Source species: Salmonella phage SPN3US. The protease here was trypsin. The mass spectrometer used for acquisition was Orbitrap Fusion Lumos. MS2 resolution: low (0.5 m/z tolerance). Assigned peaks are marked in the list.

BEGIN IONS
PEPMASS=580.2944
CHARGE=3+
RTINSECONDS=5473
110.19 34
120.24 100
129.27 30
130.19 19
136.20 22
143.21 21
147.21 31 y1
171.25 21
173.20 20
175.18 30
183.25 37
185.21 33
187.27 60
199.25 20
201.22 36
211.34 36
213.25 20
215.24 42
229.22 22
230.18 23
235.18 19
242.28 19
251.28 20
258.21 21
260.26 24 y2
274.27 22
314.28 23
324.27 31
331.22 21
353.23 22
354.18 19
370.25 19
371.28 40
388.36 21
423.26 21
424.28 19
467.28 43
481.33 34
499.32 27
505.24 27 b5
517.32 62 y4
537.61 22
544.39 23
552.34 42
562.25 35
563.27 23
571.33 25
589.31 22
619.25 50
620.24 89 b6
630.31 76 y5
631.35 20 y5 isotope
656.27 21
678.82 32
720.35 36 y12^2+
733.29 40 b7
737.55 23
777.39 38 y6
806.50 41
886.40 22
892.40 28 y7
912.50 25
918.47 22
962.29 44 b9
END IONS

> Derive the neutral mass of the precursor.
Multiplying (m/z − 1.00728) by 3 gives a neutral mass of 1737.861 Da.

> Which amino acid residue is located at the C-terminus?
K, lysine.

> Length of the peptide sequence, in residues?
Residues: 15.

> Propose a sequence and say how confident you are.
1. KGDGFDLNDFLEQLK | 99%

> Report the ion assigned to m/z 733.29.
It is b7 at m/z 733.29: the first 7 residues (KGDGFDL), charge 1+.

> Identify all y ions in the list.
y1, y2, y4, y5, y6, y7 and y12.

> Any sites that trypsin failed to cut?
Uncut after K1; total 1.

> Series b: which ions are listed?
b5, b6, b7 and b9.